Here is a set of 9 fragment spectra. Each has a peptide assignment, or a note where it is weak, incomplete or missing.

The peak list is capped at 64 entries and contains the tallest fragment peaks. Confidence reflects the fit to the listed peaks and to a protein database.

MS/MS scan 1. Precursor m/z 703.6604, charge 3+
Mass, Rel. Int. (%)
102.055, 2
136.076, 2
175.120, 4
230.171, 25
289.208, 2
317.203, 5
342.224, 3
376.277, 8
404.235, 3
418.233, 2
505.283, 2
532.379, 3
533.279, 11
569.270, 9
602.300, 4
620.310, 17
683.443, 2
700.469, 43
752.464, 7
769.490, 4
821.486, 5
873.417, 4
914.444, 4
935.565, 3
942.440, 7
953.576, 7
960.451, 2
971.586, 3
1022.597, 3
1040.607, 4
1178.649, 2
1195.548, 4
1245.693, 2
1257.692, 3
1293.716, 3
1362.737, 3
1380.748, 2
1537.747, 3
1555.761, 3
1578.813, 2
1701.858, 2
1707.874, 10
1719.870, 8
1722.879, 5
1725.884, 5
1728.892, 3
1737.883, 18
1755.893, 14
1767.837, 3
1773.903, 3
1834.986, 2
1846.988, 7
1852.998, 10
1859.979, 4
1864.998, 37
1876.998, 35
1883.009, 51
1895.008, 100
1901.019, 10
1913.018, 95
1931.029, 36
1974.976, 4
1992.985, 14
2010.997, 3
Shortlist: {"(tmt)-SSESPSS(ph)SPSS(ph)PARK(tmt)": 0.45, "(tmt)-SSESPS(ph)SSPSS(ph)PARK(tmt)": 0.35}
The fragments leave the site open.
Labelled peaks (top candidate): y4 = 700.469, tag ion = 230.171, b4 = 620.310, b3 = 533.279, y1 = 376.277, y7-H3PO4 = 953.576, b1 = 317.203, y5-H3PO4 = 769.490, y8-H3PO4 = 1040.607, b4-H2O = 602.300, b7-H3PO4 = 873.417, y2 = 532.379, y4-NH3²⁺ = 342.224, b2 = 404.235, Imm-E = 102.055, y4-NH3 = 683.443, a3 = 505.283, a1 = 289.208, b8-H3PO4 = 960.451

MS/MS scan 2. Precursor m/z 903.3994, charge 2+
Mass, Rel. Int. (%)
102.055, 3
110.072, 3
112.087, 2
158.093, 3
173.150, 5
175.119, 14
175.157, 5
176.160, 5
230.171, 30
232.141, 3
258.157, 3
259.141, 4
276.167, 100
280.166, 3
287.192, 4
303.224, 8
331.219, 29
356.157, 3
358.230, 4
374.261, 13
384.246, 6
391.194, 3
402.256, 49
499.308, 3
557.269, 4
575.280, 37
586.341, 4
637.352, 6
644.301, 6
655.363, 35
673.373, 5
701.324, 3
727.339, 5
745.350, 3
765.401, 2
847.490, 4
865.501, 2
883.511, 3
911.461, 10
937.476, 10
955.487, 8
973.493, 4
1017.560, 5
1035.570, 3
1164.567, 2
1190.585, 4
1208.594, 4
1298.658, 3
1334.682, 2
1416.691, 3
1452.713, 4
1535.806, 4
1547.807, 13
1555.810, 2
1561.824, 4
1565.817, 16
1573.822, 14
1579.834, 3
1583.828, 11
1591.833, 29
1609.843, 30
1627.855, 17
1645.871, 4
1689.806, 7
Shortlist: {"(tmt)-TAPSS(ph)PLTS(ph)PSDTR": 0.95}
Labelled peaks: y2 = 276.167, b2 = 402.256, y5 = 575.280, b5-H3PO4 = 655.363, tag ion = 230.171, b1 = 331.219, y1 = 175.119, a2 = 374.261, y9-H3PO4 = 955.487, a1 = 303.224, y6-H3PO4 = 644.301, b2-H2O = 384.246, y5-H2O = 557.269, b4 = 586.341, y2-NH3 = 259.141, y7-H3PO4 = 745.350, y2-H2O = 258.157, y1-NH3 = 158.093, b3 = 499.308, y3 = 391.194, b7-H3PO4 = 865.501, Imm-R-NH3 = 112.087

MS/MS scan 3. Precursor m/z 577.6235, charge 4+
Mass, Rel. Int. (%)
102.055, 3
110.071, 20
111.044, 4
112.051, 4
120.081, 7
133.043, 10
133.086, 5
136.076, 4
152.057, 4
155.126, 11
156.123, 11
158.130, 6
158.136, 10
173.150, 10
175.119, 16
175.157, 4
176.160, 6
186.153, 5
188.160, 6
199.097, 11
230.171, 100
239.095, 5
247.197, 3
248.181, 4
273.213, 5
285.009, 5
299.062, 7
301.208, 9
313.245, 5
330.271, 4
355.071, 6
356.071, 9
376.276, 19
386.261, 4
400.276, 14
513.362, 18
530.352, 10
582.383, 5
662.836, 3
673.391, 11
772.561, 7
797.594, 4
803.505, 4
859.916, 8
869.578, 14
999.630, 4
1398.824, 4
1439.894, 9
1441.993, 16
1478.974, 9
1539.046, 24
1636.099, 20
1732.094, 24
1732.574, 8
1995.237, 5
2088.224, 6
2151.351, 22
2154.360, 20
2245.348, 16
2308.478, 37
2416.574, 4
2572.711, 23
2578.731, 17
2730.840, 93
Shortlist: {"(tmt)-AVLC(cam)PPPVK(tmt)K(tmt)PGK(tmt)": 0.90}
Labelled peaks: tag ion = 230.171, y1 = 376.276, b3 = 513.362, b2 = 400.276, b4 = 673.391, Imm-C(cam) = 133.043, y3 = 530.352, b1 = 301.208, a1 = 273.213

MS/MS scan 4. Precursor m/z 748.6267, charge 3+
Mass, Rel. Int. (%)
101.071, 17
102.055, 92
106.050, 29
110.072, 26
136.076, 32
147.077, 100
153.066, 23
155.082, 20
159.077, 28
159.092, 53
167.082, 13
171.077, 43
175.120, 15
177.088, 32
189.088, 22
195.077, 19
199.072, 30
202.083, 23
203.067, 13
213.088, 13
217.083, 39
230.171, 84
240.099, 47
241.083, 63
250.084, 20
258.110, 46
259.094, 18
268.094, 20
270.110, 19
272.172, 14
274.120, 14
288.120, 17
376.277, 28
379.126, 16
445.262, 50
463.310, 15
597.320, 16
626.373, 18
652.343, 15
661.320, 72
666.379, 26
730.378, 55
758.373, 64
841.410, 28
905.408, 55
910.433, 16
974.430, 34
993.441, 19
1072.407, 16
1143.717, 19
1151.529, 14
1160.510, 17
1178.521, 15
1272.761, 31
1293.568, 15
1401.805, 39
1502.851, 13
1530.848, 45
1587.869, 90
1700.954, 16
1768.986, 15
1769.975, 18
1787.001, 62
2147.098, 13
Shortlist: {"(tmt)-SGAM(ox)S(ph)PM(ox)SWNSDASTSEAS": 0.90}
Labelled peaks: Imm-E = 102.055, tag ion = 230.171, b5-H3PO4 = 661.320, b6-H3PO4 = 758.373, b7-H3PO4 = 905.408, Imm-W = 159.092, b3 = 445.262, y2 = 177.088, y1 = 106.050, y2-H2O = 159.077, y3-H2O = 288.120, b8-H2O = 1072.407, b9-H3PO4 = 1178.521

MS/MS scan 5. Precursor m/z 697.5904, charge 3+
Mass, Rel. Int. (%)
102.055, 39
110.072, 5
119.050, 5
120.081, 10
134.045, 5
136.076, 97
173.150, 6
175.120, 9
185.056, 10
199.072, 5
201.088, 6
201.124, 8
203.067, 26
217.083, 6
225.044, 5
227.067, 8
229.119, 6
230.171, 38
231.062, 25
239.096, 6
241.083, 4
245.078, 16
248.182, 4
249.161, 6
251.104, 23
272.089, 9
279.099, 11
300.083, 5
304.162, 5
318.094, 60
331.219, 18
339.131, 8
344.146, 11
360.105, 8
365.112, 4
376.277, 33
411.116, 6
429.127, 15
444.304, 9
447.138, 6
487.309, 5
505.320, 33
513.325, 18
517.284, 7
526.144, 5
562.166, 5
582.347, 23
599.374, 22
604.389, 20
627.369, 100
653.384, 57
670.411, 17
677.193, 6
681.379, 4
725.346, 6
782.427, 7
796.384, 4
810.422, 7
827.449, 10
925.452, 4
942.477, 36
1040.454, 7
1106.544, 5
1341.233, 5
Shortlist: {"(tmt)-TLS(ph)NAEDYLDDEDS(ph)D": 0.95, "(tmt)-TLS(ph)NAEDY(ph)LDDEDSD": 0.05}
The fragments leave the site open.
Labelled peaks (top candidate): b4-H3PO4 = 627.369, Imm-Y = 136.076, y3-H3PO4 = 318.094, Imm-E = 102.055, tag ion = 230.171, b7-H3PO4 = 942.477, y2-H3PO4 = 203.067, int. DD = 231.062, int. DY-CO = 251.104, b3-H3PO4 = 513.325, b1 = 331.219, int. ED = 245.078, int. DY = 279.099, int. LDD = 344.146, b6-H3PO4 = 827.449, b2 = 444.304, int. ED-H2O = 227.067, int. DDE = 360.105, int. LD-CO = 201.124, b7 = 1040.454, y6-H3PO4 = 677.193, int. LD = 229.119, int. ED-CO = 217.083, y4-H3PO4 = 447.138, int. AE = 201.088, b4 = 725.346, y5-H3PO4 = 562.166, y1 = 134.045, b5 = 796.384

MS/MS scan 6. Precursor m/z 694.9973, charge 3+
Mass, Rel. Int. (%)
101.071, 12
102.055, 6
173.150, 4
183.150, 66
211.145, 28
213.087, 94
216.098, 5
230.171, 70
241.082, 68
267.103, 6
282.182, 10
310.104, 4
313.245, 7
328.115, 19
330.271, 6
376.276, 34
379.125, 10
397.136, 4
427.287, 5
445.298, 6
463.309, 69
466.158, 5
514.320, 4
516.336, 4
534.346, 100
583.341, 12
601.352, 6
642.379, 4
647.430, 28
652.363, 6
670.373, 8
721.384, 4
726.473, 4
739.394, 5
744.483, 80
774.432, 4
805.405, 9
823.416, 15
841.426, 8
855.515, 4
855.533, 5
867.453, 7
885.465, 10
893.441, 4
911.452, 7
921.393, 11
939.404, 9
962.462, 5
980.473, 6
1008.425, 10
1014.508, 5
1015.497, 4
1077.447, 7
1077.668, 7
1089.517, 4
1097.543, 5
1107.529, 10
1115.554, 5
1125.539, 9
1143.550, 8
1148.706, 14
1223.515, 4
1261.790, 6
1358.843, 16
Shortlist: {"(ac)-S(ph)ESS(ph)SK(tmt)SSQPLASK(tmt)": 0.20, "(ac)-S(ph)ESSS(ph)K(tmt)SSQPLASK(tmt)": 0.15, "(ac)-SES(ph)SS(ph)K(tmt)SSQPLASK(tmt)": 0.10, "(ac)-SES(ph)S(ph)SK(tmt)SSQPLASK(tmt)": 0.10}
The fragments leave the site open.
Labelled peaks (top candidate): y3 = 534.346, y5 = 744.483, tag ion = 230.171, y2 = 463.309, b2-H3PO4 = 241.082, int. PL-CO = 183.150, y1 = 376.276, int. PL = 211.145, y4 = 647.430, b3-H3PO4 = 328.115, Imm-Q = 101.071, int. PLA = 282.182, b6-H3PO4 = 939.404, Imm-E = 102.055, y2-H2O = 445.298, int. SQ = 216.098, y3-H2O = 516.336, y6-NH3 = 855.515, y5-H2O = 726.473

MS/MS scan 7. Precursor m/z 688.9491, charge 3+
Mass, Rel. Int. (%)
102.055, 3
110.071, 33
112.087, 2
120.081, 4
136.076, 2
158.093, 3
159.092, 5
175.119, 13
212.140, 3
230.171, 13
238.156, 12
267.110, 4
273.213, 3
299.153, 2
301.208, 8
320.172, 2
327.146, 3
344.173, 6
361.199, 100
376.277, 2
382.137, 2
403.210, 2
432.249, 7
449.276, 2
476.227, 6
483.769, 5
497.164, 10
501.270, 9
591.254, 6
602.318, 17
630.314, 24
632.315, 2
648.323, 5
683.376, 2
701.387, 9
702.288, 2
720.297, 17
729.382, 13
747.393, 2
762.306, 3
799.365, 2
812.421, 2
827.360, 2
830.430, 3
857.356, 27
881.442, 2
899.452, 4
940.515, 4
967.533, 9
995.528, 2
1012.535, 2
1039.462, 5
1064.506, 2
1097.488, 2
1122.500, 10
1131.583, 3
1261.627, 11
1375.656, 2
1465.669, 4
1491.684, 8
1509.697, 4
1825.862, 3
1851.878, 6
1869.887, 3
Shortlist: {"(tmt)-AMS(ph)EVTS(ph)LHEDDWR": 0.75, "(tmt)-AMSEVT(ph)S(ph)LHEDDWR": 0.25}
The fragments leave the site open.
Labelled peaks (top candidate): y2 = 361.199, Imm-H = 110.071, y6 = 857.356, b4-H3PO4 = 630.314, y5 = 720.297, y1 = 175.119, b5-H3PO4 = 729.382, tag ion = 230.171, int. S(ph)EVT = 497.164, b3-H3PO4 = 501.270, b1 = 301.208, b2 = 432.249, y3 = 476.227, y2-NH3 = 344.173, y4 = 591.254, Imm-W = 159.092, y8-H3PO4 = 1039.462, int. HE = 267.110, y1-NH3 = 158.093, Imm-E = 102.055, b6-H3PO4 = 830.430, a1 = 273.213, b5 = 827.360, y5-H2O = 702.288, int. TS(ph)L = 382.137, a5 = 799.365, Imm-R-NH3 = 112.087

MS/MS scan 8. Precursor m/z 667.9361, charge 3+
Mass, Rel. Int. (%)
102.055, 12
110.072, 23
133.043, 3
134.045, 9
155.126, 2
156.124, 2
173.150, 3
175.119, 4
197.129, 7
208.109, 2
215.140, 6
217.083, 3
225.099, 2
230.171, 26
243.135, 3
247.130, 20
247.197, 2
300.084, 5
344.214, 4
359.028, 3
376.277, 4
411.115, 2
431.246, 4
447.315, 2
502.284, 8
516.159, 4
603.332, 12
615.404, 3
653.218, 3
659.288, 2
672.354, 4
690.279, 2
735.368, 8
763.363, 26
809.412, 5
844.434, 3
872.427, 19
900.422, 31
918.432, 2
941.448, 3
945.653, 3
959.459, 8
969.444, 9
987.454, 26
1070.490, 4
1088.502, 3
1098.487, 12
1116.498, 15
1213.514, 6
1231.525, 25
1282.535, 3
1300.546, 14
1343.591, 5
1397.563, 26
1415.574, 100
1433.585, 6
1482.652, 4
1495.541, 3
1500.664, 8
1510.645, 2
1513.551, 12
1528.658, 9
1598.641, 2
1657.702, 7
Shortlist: {"(tmt)-NSATC(cam)HSEDS(ph)DLEID": 0.65, "(tmt)-NSATC(cam)HS(ph)EDSDLEID": 0.30}
The fragments leave the site open.
Labelled peaks (top candidate): b11-H3PO4 = 1415.574, b6 = 900.422, b7 = 987.454, tag ion = 230.171, b5 = 763.363, b9 = 1231.525, Imm-H = 110.072, y2 = 247.130, a6 = 872.427, b8 = 1116.498, b10-H3PO4 = 1300.546, b11 = 1513.551, Imm-E = 102.055, b8-H2O = 1098.487, b4 = 603.332, b7-H2O = 969.444, y1 = 134.045, b12-H3PO4 = 1528.658, a5 = 735.368, b3 = 502.284, a7 = 959.459, b13-H3PO4 = 1657.702, b9-H2O = 1213.514, int. LE-CO = 215.140, b1 = 344.214, b2 = 431.246, b11-H2O = 1495.541, a8 = 1088.502, int. SE = 217.083, int. LE = 243.135, Imm-C(cam) = 133.043, int. HS = 225.099

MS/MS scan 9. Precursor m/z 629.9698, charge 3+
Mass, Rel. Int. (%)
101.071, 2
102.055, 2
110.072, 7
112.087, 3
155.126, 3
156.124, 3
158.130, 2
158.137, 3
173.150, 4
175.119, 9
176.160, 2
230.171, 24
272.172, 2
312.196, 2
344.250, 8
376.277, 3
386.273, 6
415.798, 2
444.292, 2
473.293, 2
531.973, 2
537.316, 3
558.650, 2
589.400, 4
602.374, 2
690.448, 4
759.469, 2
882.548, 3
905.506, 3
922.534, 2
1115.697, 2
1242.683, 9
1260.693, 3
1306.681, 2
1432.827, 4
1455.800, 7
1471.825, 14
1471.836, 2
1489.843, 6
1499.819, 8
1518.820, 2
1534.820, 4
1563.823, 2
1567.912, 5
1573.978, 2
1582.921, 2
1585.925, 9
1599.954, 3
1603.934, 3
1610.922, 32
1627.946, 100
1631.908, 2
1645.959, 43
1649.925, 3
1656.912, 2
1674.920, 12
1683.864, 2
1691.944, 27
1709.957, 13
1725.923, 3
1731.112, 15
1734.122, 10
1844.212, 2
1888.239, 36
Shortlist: {"(tmt)-RPAS(ph)M(ox)YS(ph)TGK(tmt)R": 0.85}
Labelled peaks: tag ion = 230.171, y1 = 175.119, b1 = 386.273, y4 = 690.448, y3 = 589.400, Imm-R-NH3 = 112.087, y5-H3PO4 = 759.469, y6-H3PO4 = 922.534, b4-H3PO4²⁺ = 312.196

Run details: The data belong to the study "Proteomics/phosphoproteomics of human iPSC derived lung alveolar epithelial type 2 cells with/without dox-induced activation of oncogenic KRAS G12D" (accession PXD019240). Sample origin: Homo sapiens. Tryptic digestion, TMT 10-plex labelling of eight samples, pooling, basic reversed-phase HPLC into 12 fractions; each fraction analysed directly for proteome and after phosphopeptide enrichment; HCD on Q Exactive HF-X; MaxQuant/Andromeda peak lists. Protease used: trypsin. The measurements were made on Q Exactive HF-X. Fragment m/z values are singly charged equivalents where a charge could be assigned, and as recorded otherwise.